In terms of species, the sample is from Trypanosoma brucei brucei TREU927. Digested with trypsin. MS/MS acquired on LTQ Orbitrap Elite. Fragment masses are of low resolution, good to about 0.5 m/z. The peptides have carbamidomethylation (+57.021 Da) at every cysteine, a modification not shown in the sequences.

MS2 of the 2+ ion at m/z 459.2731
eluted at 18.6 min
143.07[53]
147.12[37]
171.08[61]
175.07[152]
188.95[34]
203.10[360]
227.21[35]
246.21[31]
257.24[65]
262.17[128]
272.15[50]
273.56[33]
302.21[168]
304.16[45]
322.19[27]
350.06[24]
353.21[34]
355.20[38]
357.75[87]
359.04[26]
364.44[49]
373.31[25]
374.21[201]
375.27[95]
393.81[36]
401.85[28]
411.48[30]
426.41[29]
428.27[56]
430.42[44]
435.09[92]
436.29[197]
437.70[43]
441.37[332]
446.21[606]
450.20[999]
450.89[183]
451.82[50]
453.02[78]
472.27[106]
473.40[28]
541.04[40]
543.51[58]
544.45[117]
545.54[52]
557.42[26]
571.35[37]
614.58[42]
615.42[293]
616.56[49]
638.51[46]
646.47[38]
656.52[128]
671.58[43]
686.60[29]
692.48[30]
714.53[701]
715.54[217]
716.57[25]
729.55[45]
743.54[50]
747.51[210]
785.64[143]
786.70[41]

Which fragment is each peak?
175.07 -> y1; 262.17 -> y2; 446.21 -> y4; 646.47 -> y6; 747.51 -> y7; 374.21 -> y7++; 171.08 -> b2; 272.15 -> b3; 373.31 -> b4; 472.27 -> b5; 656.52 -> b7; 743.54 -> b8; 428.27 -> y4-H2O; 355.20 -> b4-H2O; 638.51 -> b7-H2O; 143.07 -> a2; 450.20 -> parent-H2O++; 473.40 -> b5 isotope

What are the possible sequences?
GITTVALSR
Assignment confidence: high, 99%

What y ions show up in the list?
y1, y2, y4, y6 and y7.